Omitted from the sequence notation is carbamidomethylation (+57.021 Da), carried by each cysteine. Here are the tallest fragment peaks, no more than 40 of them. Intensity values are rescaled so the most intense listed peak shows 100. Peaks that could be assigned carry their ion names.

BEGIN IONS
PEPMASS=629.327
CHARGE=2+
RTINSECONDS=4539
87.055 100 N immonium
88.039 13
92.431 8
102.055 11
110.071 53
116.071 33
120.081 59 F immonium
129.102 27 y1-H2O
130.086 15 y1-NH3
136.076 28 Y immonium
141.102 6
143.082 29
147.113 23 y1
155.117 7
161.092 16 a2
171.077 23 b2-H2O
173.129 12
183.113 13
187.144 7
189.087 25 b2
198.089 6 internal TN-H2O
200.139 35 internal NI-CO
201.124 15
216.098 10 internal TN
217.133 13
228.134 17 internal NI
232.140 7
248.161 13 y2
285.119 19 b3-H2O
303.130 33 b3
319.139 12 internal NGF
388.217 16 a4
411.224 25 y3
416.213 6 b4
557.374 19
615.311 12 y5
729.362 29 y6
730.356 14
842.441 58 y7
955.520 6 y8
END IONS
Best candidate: STNILNGFYTK (0.99)
Molecular formula: C57H88N14O18
Monoisotopic mass: 1256.6401 Da
Backbone bonds with an ion: 8 of 10
Residues the ladder does not order: S1-T2, G7-F8

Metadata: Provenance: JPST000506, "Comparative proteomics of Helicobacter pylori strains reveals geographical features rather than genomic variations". Sample details: organism: Helicobacter pylori. The sample was digested using trypsin.